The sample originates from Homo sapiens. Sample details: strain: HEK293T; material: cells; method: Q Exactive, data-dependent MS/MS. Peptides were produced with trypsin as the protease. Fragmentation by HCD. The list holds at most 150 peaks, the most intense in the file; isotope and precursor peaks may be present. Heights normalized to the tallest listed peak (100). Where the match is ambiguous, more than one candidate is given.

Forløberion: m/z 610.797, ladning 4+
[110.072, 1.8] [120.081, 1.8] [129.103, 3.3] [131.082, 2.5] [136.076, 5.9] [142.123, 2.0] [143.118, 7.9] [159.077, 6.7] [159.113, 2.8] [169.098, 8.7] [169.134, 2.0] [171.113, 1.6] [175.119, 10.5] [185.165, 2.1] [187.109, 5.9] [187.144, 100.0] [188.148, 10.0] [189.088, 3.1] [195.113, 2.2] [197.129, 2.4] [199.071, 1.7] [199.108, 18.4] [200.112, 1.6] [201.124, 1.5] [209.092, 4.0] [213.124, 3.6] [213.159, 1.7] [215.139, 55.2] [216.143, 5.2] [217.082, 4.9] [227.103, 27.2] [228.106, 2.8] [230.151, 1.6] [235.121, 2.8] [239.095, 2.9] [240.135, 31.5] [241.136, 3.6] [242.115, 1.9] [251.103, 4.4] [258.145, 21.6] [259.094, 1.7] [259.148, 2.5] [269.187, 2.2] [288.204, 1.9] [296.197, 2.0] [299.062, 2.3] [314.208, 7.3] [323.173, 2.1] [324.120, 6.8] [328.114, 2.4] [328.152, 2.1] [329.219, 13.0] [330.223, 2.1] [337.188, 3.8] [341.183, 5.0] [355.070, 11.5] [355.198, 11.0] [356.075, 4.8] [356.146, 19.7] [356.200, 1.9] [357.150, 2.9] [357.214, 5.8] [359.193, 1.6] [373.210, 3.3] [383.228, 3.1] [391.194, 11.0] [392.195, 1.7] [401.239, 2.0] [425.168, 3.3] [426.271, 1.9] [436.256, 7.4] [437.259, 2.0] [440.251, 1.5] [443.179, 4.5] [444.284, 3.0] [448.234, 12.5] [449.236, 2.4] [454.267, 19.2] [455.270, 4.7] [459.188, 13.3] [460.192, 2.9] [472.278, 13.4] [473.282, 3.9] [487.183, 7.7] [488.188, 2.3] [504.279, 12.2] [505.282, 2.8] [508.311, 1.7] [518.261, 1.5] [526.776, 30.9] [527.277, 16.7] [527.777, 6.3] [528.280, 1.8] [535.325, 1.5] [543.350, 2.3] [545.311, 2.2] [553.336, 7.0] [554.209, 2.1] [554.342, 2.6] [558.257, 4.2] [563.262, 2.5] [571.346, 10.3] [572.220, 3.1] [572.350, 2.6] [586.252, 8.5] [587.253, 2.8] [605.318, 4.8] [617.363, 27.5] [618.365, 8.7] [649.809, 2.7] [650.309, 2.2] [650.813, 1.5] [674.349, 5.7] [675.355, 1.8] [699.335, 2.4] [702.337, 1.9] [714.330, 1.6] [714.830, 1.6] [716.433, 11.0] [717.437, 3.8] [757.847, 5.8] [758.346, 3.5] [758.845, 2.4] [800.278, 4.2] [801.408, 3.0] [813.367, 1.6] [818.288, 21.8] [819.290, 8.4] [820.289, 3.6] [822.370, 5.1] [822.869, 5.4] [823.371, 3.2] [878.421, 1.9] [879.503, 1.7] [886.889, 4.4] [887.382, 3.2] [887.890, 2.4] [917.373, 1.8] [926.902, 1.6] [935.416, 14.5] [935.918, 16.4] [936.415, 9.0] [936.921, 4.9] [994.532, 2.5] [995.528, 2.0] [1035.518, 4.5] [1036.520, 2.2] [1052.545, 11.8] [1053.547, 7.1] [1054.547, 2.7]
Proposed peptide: TLVSAVPEESEMDPHVRDC(+57.02)IR 99%
Mods: carbamidomethylation on C19 | Elemental formula: C101H166N30O36S2 | Monoisotopic mass: 2439.1522 Da | Protein match: Dedicator of cytokinesis protein 7 (DOCK7, Q96N67) | Position in protein: 98-118 | Taxon: Homo sapiens | Measured neutral mass: 2439.159 Da
Annotated peaks: 110.072: immonium H, 131.082: int(SA-CO), 143.118: int(AV-CO), 159.077: int(SA), 159.113: int(VS-CO), 169.098: int(VS-H2O), 171.113: int(AV), 175.119: y1, 185.165: int(LV-CO), 187.109: int(VS), 187.144: a2, 188.148: a2 iso1, 189.088: int(ES-CO), 197.129: b2-H2O, 199.071: int(ES-H2O), 199.108: int(PE-CO), 200.112: int(PE-CO) iso1, 209.092: int(PE-H2O), 213.159: int(LV), 215.139: b2, 216.143: b2 iso1, 217.082: int(ES), 227.103: int(PE), 228.106: int(PE) iso1, 235.121: int(PH), 240.135: int(VSA-H2O), 241.136: int(VSA-H2O) iso1, 258.145: int(VSA), 259.094: int(EE), 259.148: int(VSA) iso1, 288.204: y2, 296.197: b3-H2O, 314.208: b3, 355.198: int(SAVP), 356.146: int(PEE), 356.200: int(SAVP) iso1, 357.150: int(PEE) iso1, 357.214: int(VSAV), 383.228: b4-H2O, 401.239: b4, 443.179: int(PEES), 444.284: a5, 448.234: y3, 449.236: y3 iso1, 454.267: b5-H2O, 455.270: b5-H2O iso1, 472.278: b5, 473.282: b5 iso1, 518.261: y8-NH3++, 526.776: y8++, 527.277: y8++ iso1, 527.777: y8++ iso2, 528.280: y8++ iso3, 543.350: a6, 553.336: b6-H2O, 554.342: b6-H2O iso1, 563.262: y4, 571.346: b6, 572.220: int(PEESE), 572.350: b6 iso1, 605.318: int(PHVRD), 649.809: y10++, 650.309: y10++ iso1, 650.813: y10++ iso2, 702.337: y5-NH3, 714.330: y11++, 714.830: y11++ iso1, 757.847: y12++, 758.346: y12++ iso1, 758.845: y12++ iso2, 801.408: y6-NH3, 813.367: y13-H2O++, 822.370: y13++, 822.869: y13++ iso1, 823.371: y13++ iso2, 886.889: y14++, 926.902: y15-NH3++, 935.416: y15++, 935.918: y15++ iso1, 936.415: y15++ iso2, 936.921: y15++ iso3, 1035.518: y8-NH3, 1036.520: y8-NH3 iso1, 1052.545: y8, 1053.547: y8 iso1, 1054.547: y8 iso2